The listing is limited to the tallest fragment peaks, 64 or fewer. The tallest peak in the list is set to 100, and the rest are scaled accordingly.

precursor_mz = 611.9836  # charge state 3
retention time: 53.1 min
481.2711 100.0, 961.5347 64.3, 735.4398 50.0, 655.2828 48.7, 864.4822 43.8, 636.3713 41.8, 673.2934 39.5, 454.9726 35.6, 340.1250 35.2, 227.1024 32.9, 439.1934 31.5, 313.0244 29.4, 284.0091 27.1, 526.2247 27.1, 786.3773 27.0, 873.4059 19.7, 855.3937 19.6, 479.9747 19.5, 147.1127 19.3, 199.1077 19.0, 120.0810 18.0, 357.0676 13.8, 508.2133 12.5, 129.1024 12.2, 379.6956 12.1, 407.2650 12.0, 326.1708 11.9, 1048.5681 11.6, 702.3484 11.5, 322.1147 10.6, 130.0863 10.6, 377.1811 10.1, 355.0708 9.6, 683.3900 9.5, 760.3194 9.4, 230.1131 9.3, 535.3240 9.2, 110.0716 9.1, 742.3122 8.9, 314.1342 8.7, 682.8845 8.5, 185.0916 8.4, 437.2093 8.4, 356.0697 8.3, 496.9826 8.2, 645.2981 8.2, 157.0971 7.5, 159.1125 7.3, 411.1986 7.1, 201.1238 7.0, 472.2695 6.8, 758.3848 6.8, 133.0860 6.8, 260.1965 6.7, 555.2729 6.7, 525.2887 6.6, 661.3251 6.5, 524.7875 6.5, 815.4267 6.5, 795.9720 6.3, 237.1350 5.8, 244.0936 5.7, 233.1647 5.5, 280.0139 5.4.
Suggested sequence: SDHVSFISPEVTQFIK (near certain, 99%)
PTMs: none
Formula: C84H128N20O26
Mass error: -1.0 ppm
Intensity explained: 78%
Bonds covered: 13 of 15
Source protein: Sentrin-specific protease 8 (SENP8, Q96LD8)
Measured neutral mass: 1832.929 Da
Ions assigned: 481.2711 (y8++), 961.5347 (y8+), 735.4398 (y6+), 655.2828 (b6-H2O+), 864.4822 (y7+), 636.3713 (y5+), 673.2934 (b6+), 340.1250 (b3+), 227.1024 (internal PE), 439.1934 (b4+), 526.2247 (b5+), 786.3773 (b7+), 873.4059 (b8+), 855.3937 (b8-H2O+), 147.1127 (y1+), 199.1077 (internal PE-CO), 120.0810 (Imm-F), 508.2133 (b5-H2O+), 129.1024 (y1-H2O+), 407.2650 (y3+), 326.1708 (internal PEV), 1048.5681 (y9+), 702.3484 (internal PEVTQF), 322.1147 (b3-H2O+), 130.0863 (y1-NH3+), 377.1811 (internal TQF), 230.1131 (internal TQ), 535.3240 (y4+), 110.0716 (Imm-H), 314.1342 (internal SPE), 185.0916 (internal SP), 437.2093 (b8++), 645.2981 (a6+), 157.0971 (internal SP-CO), 411.1986 (a4+), 201.1238 (internal IS), 472.2695 (y8-H2O++), 758.3848 (a7+), 260.1965 (y2+), 555.2729 (internal PEVTQ), 525.2887 (y9++ iso1), 524.7875 (y9++), 237.1350 (internal HV)

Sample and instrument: organism=Homo sapiens. Ions fragmented via HCD.